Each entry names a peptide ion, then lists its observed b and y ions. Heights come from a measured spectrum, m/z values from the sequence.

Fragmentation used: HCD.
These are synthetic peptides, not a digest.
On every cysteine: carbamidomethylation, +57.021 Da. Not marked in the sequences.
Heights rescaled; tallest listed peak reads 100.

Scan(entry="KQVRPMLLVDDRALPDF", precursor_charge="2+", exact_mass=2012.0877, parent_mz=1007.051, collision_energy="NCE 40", mz=[166.086, 257.161, 281.113, 356.229, 378.166, 483.799, 512.330, 718.388, 726.411, 761.930, 818.472, 833.415, 853.508, 866.998, 924.512, 948.442, 966.592, 1065.660, 1160.595, 1180.687, 1295.714, 1501.772], relInt=[25, 26, 20, 23, 90, 13, 69, 74, 47, 18, 13, 100, 17, 12, 66, 13, 38, 12, 11, 79, 26, 13], ann=["y1", "b2", "y2", "b3", "y3", "b8++", "b4", "y6", "b12++", "b13++", "b14++", "y7", "b7", "b15++", "b16++", "y8", "b8", "b9", "y10", "b10", "b11", "y13"])

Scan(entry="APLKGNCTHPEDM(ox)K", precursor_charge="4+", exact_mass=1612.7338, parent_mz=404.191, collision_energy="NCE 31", mz=[147.113, 169.097, 282.181, 294.148, 318.139, 327.164, 371.189, 409.175, 437.192, 444.861, 482.555, 514.906, 517.208, 538.218, 574.229, 602.740, 635.271, 666.787, 723.329, 772.329, 842.419, 873.377, 1204.472], relInt=[11, 9, 1, 100, 61, 1, 3, 10, 2, 21, 26, 27, 7, 11, 3, 48, 63, 33, 8, 5, 1, 2, 3], ann=["y1", "b2", "b3", "y2", "y5++", "b9+++", "b7++", "y3", "y7++", "y11+++", "y12+++", "y13+++", "y8++", "y4", "y9++", "y10++", "y5", "y11++", "y12++", "y6", "b8", "y7", "y10"])

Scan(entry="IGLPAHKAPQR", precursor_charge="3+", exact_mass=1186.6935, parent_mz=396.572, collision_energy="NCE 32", mz=[171.113, 175.119, 300.185, 368.714, 400.230, 404.233, 452.759, 471.267, 509.301, 537.812, 599.362, 736.421, 807.458, 904.511], relInt=[13, 24, 1, 60, 22, 14, 100, 48, 6, 28, 50, 21, 14, 15], ann=["b2", "y1", "y5++", "y6++", "y3", "y7++", "y8++", "y4", "y9++", "y10++", "y5", "y6", "y7", "y8"])

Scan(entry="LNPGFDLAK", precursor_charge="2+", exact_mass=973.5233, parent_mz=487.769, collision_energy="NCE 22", mz=[147.113, 218.150, 228.134, 325.187, 331.234, 374.205, 382.208, 431.227, 446.261, 593.329, 650.351, 747.404, 861.446], relInt=[1, 1, 47, 1, 1, 76, 1, 6, 1, 1, 4, 100, 2], ann=["y1", "y2", "b2", "b3", "y3", "y7++", "b4", "y8++", "y4", "y5", "y6", "y7", "y8"])

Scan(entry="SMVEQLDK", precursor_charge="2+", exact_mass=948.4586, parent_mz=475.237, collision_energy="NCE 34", mz=[147.113, 219.080, 262.140, 318.148, 366.200, 375.224, 447.191, 503.282, 632.325, 731.393, 862.434], relInt=[18, 59, 37, 4, 2, 38, 1, 24, 54, 100, 4], ann=["y1", "b2", "y2", "b3", "y6++", "y3", "b4", "y4", "y5", "y6", "y7"])

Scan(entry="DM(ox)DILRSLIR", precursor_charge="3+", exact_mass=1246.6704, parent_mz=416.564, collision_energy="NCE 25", mz=[175.119, 244.663, 263.070, 288.203, 322.714, 378.097, 379.256, 380.687, 401.287, 435.798, 488.319, 491.181, 493.311, 566.829, 847.398], relInt=[3, 1, 6, 4, 7, 3, 22, 1, 1, 30, 4, 1, 100, 6, 1], ann=["y1", "y4++", "b2", "y2", "y5++", "b3", "y6++", "b6++", "y3", "y7++", "y4", "b4", "y8++", "y9++", "b7"])

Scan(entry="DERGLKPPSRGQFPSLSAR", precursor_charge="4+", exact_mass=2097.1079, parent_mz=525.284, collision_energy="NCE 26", mz=[246.156, 315.682, 333.188, 350.193, 398.719, 401.178, 441.237, 446.272, 447.246, 458.199, 467.253, 490.260, 509.951, 522.611, 533.304, 551.622, 571.283, 589.316, 603.323, 630.357, 651.849, 661.352, 699.378, 700.376, 734.886, 826.929], relInt=[1, 14, 6, 9, 25, 1, 1, 6, 1, 1, 100, 16, 2, 5, 11, 5, 27, 1, 3, 11, 39, 3, 35, 65, 15, 1], ann=["y2", "y6++", "y3", "b6++", "b7++", "b3", "b12+++", "y4", "b8++", "b4", "y13+++", "b13+++", "y14+++", "b14+++", "y5", "b15+++", "b5", "b16+++", "y11++", "y6", "y12++", "b12++", "b6", "y13++", "b13++", "b15++"])

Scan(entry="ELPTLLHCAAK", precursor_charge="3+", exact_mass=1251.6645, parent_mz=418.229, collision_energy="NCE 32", mz=[147.113, 218.150, 243.134, 289.187, 293.642, 350.184, 406.726, 449.218, 457.250, 505.776, 586.277, 699.361, 812.445, 913.492], relInt=[98, 25, 15, 14, 22, 35, 28, 71, 48, 50, 100, 76, 45, 44], ann=["y1", "y2", "b2", "y3", "y5++", "y6++", "y7++", "y4", "y8++", "y9++", "y5", "y6", "y7", "y8"])

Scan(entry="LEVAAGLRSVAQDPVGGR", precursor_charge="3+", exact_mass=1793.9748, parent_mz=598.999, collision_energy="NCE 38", mz=[175.119, 232.140, 243.134, 289.162, 342.202, 388.230, 413.239, 485.283, 571.307, 600.310, 627.849, 656.360, 691.879, 727.397, 728.369, 776.931, 799.406, 841.453, 897.515, 898.474, 985.506, 996.584, 1067.621, 1310.706], relInt=[5, 1, 40, 4, 4, 3, 1, 100, 1, 3, 1, 9, 15, 27, 2, 32, 5, 9, 3, 12, 5, 3, 1, 1], ann=["y1", "y2", "b2", "y3", "b3", "y4", "b4", "y5", "y11++", "y6", "y12++", "y13++", "y14++", "y15++", "y7", "y16++", "y8", "y17++", "b9", "y9", "y10", "b10", "b11", "b13"])

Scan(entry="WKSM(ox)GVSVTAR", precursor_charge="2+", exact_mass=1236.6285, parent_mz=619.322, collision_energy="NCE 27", mz=[175.119, 315.182, 347.204, 402.214, 526.282, 533.304, 689.394, 836.429, 923.461], relInt=[10, 22, 2, 3, 38, 13, 15, 11, 100], ann=["y1", "b2", "y3", "b3", "y10++", "y5", "y7", "y8", "y9"])

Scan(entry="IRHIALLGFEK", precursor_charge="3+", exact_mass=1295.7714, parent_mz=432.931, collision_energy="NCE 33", mz=[147.113, 204.129, 260.671, 270.192, 276.155, 296.190, 297.168, 352.732, 407.251, 409.274, 423.224, 437.785, 480.245, 520.335, 591.373, 593.329, 704.457, 706.413, 777.451, 817.541, 874.562, 1021.631], relInt=[17, 9, 18, 17, 16, 23, 1, 8, 100, 2, 10, 3, 47, 16, 49, 33, 23, 17, 12, 1, 9, 1], ann=["y1", "b3++", "b4++", "b2", "y2", "b5++", "y5++", "b6++", "b3", "b7++", "y3", "b8++", "y4", "b4", "b5", "y5", "b6", "y6", "y7", "b7", "b8", "b9"])

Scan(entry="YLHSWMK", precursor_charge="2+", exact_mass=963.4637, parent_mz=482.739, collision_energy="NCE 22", mz=[147.113, 277.155, 278.153, 344.166, 344.665, 401.207, 414.214, 464.233, 501.246, 551.265, 687.325, 688.324, 801.408, 818.365], relInt=[14, 24, 6, 1, 100, 25, 20, 6, 3, 31, 6, 94, 10, 11], ann=["y1", "b2", "y2", "b5++", "y5++", "y6++", "b3", "y3", "b4", "y4", "b5", "y5", "y6", "b6"])

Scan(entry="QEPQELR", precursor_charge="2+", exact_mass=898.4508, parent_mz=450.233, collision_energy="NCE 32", mz=[175.119, 258.108, 273.156, 288.203, 321.682, 355.161, 417.246, 545.304, 642.357, 771.400], relInt=[17, 11, 2, 9, 59, 4, 13, 14, 100, 7], ann=["y1", "b2", "y4++", "y2", "y5++", "b3", "y3", "y4", "y5", "y6"])

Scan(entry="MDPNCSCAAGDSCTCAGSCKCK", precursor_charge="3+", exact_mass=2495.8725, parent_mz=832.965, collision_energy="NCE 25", mz=[247.075, 307.143, 485.699, 618.201, 659.754, 739.323, 745.778, 781.297, 810.360, 816.815, 896.831, 940.347, 970.390, 1020.362, 1077.383, 1125.910, 1183.423, 1318.501], relInt=[18, 8, 5, 8, 19, 8, 25, 26, 14, 16, 30, 61, 6, 69, 23, 100, 13, 8], ann=["b2", "y2", "y8++", "b5", "y11++", "y6", "y13++", "y14++", "y7", "y15++", "y16++", "y17++", "y8", "y18++", "y19++", "y20++", "y21++", "y11"])